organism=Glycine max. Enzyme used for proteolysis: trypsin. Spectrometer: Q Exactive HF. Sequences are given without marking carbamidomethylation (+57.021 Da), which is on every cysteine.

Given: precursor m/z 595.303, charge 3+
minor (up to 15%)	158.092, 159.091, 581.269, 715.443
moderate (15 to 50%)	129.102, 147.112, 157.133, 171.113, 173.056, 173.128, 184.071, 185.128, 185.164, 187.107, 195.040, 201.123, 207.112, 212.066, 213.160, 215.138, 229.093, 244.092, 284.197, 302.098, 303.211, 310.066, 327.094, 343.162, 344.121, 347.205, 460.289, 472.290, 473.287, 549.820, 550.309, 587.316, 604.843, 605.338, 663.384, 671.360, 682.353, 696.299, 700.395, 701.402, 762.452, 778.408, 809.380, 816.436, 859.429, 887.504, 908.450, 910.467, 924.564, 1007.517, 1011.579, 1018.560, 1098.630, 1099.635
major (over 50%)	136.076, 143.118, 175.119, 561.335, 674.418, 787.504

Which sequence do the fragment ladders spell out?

Neutral precursor mass: 1782.887 Da, from m/z 595.303 at charge 3+.

y ladder, read from the C-terminal end, beginning with water plus a proton (19.018):
y1 175.119: +156.101 = R
y3 347.205: +172.086 = perhaps A + T (order unknown)
y4 460.289: +113.084 = L/I
y5 561.335: +101.046 = T
y6 674.418: +113.083 = L/I
y7 787.504: +113.086 = L/I
y8 924.564: +137.060 = H
y10 1098.630: +174.066 = tentatively S + S
What remains between the final y ion and the whole peptide (MH+)? 685.26 = a gap that this step does not resolve

The b-ion series, read from the N-terminus, with a start of 1.007 (one proton):
b2 229.093: +228.086 = perhaps M + P, or N + N (order unknown)
b3 344.121: +115.028 = D

The complement of y 1098.630 lies 342.15 from b 344.121: a gap that this step does not resolve

These steps get as far as {228.086}D{342.15}{174.066}HLLTL{172.086}R, leaving the gaps open. L = Leu or Ile.

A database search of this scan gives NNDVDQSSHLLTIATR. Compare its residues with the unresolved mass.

The gap of 228.086 is NN, calculated 228.086.
The gap of 342.15 is VDQ, calculated 342.154.
The gap of 174.066 is SS, calculated 174.064.
The gap of 172.086 is AT, calculated 172.085.
Peptide mass: 1782.886 Da (calculated).

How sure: 0.99
Identified fragments:
158.092: y(1)-NH3
175.119: y(1)
212.066: b(2)-NH3
229.093: b(2)
327.094: b(3)-NH3
343.162: internal VDQ
344.121: b(3)
347.205: y(3)
460.289: y(4)
549.820: y(10)++
561.335: y(5)
604.843: y(11)-H2O++
605.338: y(11)-NH3++
671.360: y(12)++
674.418: y(6)
778.408: y(14)++
787.504: y(7)
924.564: y(8)
1098.630: y(10)
1099.635: y(10) M+1
Apparently also in the isolation window: DGESVLDLSPR (2+), giving b(2) 173.056, b(3) 302.098, y(4) 472.290, y(5) 587.316, y(6) 700.395